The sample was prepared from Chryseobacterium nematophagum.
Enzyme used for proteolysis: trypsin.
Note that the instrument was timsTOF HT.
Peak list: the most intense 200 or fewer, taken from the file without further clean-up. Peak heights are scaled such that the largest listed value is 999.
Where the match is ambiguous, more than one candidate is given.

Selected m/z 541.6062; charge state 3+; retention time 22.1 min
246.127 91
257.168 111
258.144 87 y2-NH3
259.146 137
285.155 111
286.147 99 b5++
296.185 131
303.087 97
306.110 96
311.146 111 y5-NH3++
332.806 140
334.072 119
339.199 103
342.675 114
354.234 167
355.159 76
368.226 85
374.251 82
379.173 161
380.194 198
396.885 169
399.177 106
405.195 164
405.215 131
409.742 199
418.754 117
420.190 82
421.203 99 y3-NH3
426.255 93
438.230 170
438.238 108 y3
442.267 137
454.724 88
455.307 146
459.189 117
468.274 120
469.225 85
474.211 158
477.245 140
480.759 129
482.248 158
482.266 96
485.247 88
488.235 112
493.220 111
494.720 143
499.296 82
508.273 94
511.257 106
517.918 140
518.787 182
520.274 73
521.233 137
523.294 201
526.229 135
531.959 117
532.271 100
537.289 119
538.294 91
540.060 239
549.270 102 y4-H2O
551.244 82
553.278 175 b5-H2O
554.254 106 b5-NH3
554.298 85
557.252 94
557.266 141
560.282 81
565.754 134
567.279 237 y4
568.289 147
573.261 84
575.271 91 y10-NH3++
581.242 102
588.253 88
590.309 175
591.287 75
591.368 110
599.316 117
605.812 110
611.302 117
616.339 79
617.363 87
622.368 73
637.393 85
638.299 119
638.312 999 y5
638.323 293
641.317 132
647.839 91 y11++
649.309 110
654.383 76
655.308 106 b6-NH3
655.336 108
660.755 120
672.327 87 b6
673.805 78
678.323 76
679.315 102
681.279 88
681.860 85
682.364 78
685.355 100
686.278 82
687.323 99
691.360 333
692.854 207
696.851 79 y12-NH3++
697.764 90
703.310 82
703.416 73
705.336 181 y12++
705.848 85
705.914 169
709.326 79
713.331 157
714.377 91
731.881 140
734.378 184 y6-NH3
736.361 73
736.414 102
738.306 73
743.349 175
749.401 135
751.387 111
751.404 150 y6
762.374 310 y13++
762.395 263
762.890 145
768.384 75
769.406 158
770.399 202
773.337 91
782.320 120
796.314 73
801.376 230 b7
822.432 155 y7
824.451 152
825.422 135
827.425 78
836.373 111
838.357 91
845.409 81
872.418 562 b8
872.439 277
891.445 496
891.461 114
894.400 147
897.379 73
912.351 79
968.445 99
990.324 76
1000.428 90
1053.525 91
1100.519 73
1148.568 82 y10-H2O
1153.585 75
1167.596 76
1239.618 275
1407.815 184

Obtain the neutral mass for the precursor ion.
1621.797 Da, where the mass equals 3 times (m/z − 1.00728).

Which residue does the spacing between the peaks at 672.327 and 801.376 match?
The observed gap, 129.049, agrees with the residue mass of glutamate (E), 129.043.

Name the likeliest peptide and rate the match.
VNDKNTEAIAEYQK - near certain, 99%

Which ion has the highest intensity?
m/z 638.312 is labelled y5, which refers to the last 5 residues (AEYQK), charge 1+.